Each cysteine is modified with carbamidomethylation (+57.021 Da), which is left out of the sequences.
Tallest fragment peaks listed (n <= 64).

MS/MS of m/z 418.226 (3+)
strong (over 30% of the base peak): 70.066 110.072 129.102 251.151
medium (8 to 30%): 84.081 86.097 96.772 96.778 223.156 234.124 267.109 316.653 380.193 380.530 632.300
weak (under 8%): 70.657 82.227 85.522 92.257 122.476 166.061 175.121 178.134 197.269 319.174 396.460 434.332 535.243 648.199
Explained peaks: 175.12 -> y1 +R | 319.17 -> y3 +GS | 535.24 -> y5 +SE | 632.30 -> y6 +P | 316.65 -> y6²⁺ | 380.53 -> y10³⁺ | 251.15 -> b2 +LH | 380.19 -> b3 +E | 223.16 -> a2 | 267.11 -> int HE | 70.07 -> immonium P | 84.08 -> immonium K-NH3 | 86.10 -> immonium L/I | 110.07 -> immonium H
Top hit: LHELKPSEGSR
Confidence: confident, 99%
Modifications: none
Elemental formula: C53H89N17O18
Intensity explained: 57%
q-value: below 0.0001
From protein: Large ribosomal subunit protein uL15 (rplO, P19946)
Species: Bacillus subtilis
Measured neutral mass: 1251.656 Da
Order not fixed by the main ion series: L4-K5, S7-E8, G9-S10

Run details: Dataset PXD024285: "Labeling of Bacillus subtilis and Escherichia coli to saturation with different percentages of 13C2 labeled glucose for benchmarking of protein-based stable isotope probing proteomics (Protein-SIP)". Species listed for the study: Escherichia coli and Bacillus subtilis subsp. subtilis 6051-HGW. The sample: strain: ATCC 6051; material: cells; medium: Bacillus minimal medium with glucose; treatment: glucose-2-13C labeling; dose: 0% 13C2 glucose (natural abundance). The proteins were cleaved with trypsin. Acquired on Q Exactive Plus with HCD.